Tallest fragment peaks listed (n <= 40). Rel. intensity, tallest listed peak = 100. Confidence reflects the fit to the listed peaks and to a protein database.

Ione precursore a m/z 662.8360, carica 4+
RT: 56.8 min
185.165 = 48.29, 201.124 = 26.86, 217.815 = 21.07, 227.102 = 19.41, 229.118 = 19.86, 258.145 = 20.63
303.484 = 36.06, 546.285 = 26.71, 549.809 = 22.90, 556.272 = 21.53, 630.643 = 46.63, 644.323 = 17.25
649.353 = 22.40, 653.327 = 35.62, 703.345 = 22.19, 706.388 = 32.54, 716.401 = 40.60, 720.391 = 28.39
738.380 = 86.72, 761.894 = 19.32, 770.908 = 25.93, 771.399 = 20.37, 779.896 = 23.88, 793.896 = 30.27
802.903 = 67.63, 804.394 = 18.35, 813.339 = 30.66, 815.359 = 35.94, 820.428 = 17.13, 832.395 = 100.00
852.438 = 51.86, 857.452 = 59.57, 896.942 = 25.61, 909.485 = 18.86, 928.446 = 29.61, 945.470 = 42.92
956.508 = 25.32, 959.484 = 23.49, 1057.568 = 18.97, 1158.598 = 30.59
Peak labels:
* 185.165 = a2+
* 201.124 = int TV
* 229.118 = int VE
* 258.145 = y2-NH3+
* 556.272 = b5+
* 644.323 = y12-H2O++
* 649.353 = y6+
* 653.327 = y12++
* 703.345 = b6+
* 706.388 = y14-CH4SO++
* 720.391 = y7+
* 738.380 = y14++
* 770.908 = y15-CH4SO++
* 793.896 = y15-H2O++
* 802.903 = y15++
* 804.394 = a7+
* 815.359 = b7-NH3+
* 832.395 = b7+
* 852.438 = y16++
* 857.452 = y8+
* 928.446 = b8-NH3+
* 945.470 = b8+
* 956.508 = y9+
* 1057.568 = y10+
First choice: VINDNFEIVEGLM[+15.9949]TTVHATTATQK (confidence 99%)
Formula: C114H186N30O40S
Monoisotopic mass: 2647.3163 Da
Precursor mass error: -0.5 ppm
Matched intensity: 68%
Bonds covered: 12 of 23
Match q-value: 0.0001
Measured neutral mass: 2647.315 Da

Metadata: Origin (species): Drosophila melanogaster. Experimental condition: material: cultured cells; medium: Schneider's Drosophila medium; time: 48 h. The proteins were cleaved with trypsin. Spectra from Q Exactive HF, fragmentation method HCD.